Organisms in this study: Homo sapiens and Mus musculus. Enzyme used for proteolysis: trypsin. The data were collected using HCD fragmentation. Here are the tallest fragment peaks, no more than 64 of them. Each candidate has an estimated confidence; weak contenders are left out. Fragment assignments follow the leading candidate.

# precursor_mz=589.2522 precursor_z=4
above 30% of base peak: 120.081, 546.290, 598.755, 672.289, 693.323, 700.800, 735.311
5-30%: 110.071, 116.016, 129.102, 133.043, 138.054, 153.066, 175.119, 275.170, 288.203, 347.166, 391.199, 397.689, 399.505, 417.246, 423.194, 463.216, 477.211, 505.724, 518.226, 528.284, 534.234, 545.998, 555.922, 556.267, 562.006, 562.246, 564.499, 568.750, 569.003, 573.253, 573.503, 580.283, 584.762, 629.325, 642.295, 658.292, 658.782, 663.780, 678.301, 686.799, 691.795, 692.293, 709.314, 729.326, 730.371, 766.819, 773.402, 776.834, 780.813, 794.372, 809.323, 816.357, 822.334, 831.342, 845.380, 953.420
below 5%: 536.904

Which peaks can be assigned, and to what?
110.071 immonium H, 120.081 immonium F, 133.043 immonium C(cam), 175.119 y1, 288.203 y2, 347.166 y5²⁺, 397.689 y6²⁺, 399.505 b11³⁺, 417.246 y3, 477.211 b8²⁺, 505.724 b9²⁺, 534.234 b10²⁺, 546.290 y4, 573.253 prec-CH4SO⁴⁺, 573.503 prec-CH4SO⁴⁺+i, 598.755 b11²⁺, 629.325 y5-CH4SO, 642.295 b5, 663.780 b12-NH3²⁺, 672.289 b12²⁺, 691.795 b13-H2O²⁺, 692.293 b13-NH3²⁺, 693.323 y5, 700.800 b13²⁺, 729.326 b6, 730.371 y6-CH4SO, 780.813 b14²⁺, 794.372 y6, 816.357 b7, 822.334 b15-H2O²⁺, 831.342 b15²⁺, 953.420 b8

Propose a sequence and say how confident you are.
1) NQRNESSHGGEFGC(cam)TM(ox)EELR 99%

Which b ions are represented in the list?
b5, b6, b7, b8, b9, b10, b11, b12, b13, b14 and b15.

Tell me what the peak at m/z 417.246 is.
The ion y3 accounts for m/z 417.246: the last 3 residues (ELR), charge 1+.

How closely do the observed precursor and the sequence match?
Since the calculated m/z is 589.2526, the error works out to -0.6 ppm.